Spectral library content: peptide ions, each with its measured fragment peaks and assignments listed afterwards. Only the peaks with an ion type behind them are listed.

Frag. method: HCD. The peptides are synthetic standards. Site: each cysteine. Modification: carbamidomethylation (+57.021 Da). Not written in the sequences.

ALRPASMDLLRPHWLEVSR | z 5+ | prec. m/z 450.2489
-----
157.134  54.8 <a2>
159.092  68.0 <imm(W)>
341.231  19.9 <b3>
361.219  29.9 <y3>
386.702  19.2 <y6-NH3 2+>
395.215  20.7 <y6 2+>
469.273  29.9 <y11 3+>
486.938  16.0 <b13 3+>
490.262  100.0 <y4>
507.616  32.6 <y12 3+>
551.296  33.5 <y13 3+>
580.306  57.8 <y14 3+>
596.351  16.8 <b6>
603.346  54.9 <y5>
636.336  14.4 <y16 3+>
646.865  35.9 <y10 2+>
703.406  22.5 <y11 2+>
729.904  24.0 <b13 2+>
760.922  50.6 <y12 2+>
-----
Assignment confidence: 99%

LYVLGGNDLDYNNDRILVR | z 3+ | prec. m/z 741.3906
-----
136.076  25.4 <imm(Y)>
175.119  13.5 <y1>
185.165  7.2 <int VL-CO>
213.160  2.8 <int VL>
235.144  5.4 <int YV-CO>
249.160  55.1 <a2>
263.138  3.3 <int YV>
277.154  65.1 <b2>
328.732  2.0 <y5 2+>
376.223  15.5 <b3>
387.272  2.4 <y3>
500.356  2.9 <y4>
581.820  41.7 <y9 2+>
639.332  4.6 <y10 2+>
656.455  8.5 <y5>
695.875  23.5 <y11 2+>
753.387  4.5 <y12 2+>
810.417  3.0 <y13 2+>
830.400  1.7 <y14-NH3 2+>
838.922  17.8 <y14 2+>
858.422  2.6 <y15-H2O 2+>
858.919  8.6 <y15-NH3 2+>
867.431  100.0 <y15 2+>
915.467  6.3 <y16-NH3 2+>
923.975  62.3 <y16 2+>
965.001  4.2 <y17-NH3 2+>
973.510  43.4 <y17 2+>
982.545  2.9 <y8-NH3>
1055.045  5.2 <y18 2+>
1162.633  2.3 <y9>
1260.626  3.8 <y10-NH3>
-----
Assignment confidence: 99%

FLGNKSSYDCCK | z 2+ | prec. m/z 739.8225
-----
120.081  53.0 <imm(F)>
129.102  48.4 <y1-H2O>
130.086  7.3 <y1-NH3>
133.043  10.5 <imm(C(cam))>
147.113  12.2 <y1>
233.165  95.2 <a2>
243.144  9.4 <int NK>
261.159  40.8 <b2>
300.166  6.5 <int GNK>
307.143  32.4 <y2>
318.180  12.9 <b3>
387.200  8.8 <int GNKS>
432.223  8.9 <b4>
467.173  53.4 <y3>
524.216  9.3 <y8 2+>
543.292  6.7 <b5-NH3>
581.241  9.9 <y9 2+>
582.200  28.7 <y4>
601.238  14.2 <y10-NH3 2+>
609.746  42.1 <y10 2+>
647.351  6.7 <b6>
666.289  33.2 <y11 2+>
730.818  9.0 <p-H2O 2+>
731.310  28.5 <p-NH3 2+>
745.261  17.7 <y5>
832.297  45.4 <y6>
901.321  9.3 <y7-H2O>
919.327  100.0 <y7>
1012.472  11.3 <b9>
1047.421  27.6 <y8>
1201.460  13.8 <y10-NH3>
1218.486  58.6 <y10>
-----
Assignment confidence: 99%

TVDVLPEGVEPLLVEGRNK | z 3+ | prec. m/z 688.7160
-----
129.102  18.7 <y1-H2O>
173.128  99.4 <a2>
183.149  9.9 <int LP-CO>
187.108  28.1 <int VD-CO>
199.108  20.9 <int PE-CO>
201.123  42.5 <b2>
211.144  8.6 <int LP>
215.102  22.7 <int VD>
227.102  30.7 <int PE>
284.124  41.0 <int PEG>
298.139  5.9 <b3-H2O>
316.150  87.6 <b3>
383.192  27.2 <int PEGV>
387.224  17.2 <a4>
415.222  16.3 <b4>
474.279  18.0 <y4>
512.235  24.3 <int PEGVE>
513.311  7.7 <y9 2+>
603.319  20.0 <y5>
702.388  23.9 <y6>
768.923  22.3 <y14 2+>
815.475  17.5 <y7>
1008.579  9.4 <y9-NH3>
1025.610  100.0 <y9>
1136.643  5.9 <y10-H2O>
1154.653  33.7 <y10>
1310.745  17.8 <y12>
1439.791  6.1 <y13>
1536.838  11.2 <y14>
-----
Assignment confidence: 99%